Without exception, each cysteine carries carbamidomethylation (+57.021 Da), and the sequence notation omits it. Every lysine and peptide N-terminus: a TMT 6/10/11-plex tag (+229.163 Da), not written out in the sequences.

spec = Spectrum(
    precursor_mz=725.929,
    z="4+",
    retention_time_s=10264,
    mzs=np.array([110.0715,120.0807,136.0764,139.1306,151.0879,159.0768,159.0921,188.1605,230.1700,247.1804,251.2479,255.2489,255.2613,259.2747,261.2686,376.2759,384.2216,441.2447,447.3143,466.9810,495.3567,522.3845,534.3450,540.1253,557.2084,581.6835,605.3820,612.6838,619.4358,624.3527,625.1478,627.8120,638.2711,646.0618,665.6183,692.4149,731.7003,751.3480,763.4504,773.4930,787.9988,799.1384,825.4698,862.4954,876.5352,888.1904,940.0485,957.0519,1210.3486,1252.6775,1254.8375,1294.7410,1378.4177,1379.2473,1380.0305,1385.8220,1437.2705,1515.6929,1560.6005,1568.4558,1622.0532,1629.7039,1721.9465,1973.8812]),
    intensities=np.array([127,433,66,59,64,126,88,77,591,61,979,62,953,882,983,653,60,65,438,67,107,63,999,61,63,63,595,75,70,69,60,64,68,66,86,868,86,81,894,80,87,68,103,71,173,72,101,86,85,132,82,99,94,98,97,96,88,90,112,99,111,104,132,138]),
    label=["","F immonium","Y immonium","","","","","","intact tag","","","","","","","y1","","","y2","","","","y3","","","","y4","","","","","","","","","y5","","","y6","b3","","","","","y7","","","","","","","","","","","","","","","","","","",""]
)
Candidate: AKDINKEVYEFLASASAK 90%
Modifications: only the fixed ones; Elemental formula: C121[13C]16H222N26[15N]4O37; Bonds covered: 8 of 17; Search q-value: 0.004; Source protein: Aconitate hydratase, mitochondrial (MGAL_10B008954, A0A8B6CGZ3); Position in protein: 145-162; Observed mass: 2899.687 Da; Residues the ladder does not order: A1-D3, I4-F11

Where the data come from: Sample: Mytilus galloprovincialis. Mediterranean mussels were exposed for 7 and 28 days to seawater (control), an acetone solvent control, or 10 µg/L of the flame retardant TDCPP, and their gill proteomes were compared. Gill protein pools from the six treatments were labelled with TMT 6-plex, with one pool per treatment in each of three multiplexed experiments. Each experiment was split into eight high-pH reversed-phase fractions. Conditions of this sample: run type: fraction series; material: gills; mixed conditions: control, solvent control (acetone) and TDCPP 10 µg/L at 7 and 28 days; extract: high pH reversed-phase peptide fraction; fraction: fraction 7. Proteolysis: trypsin. These spectra were measured on LTQ Orbitrap Elite.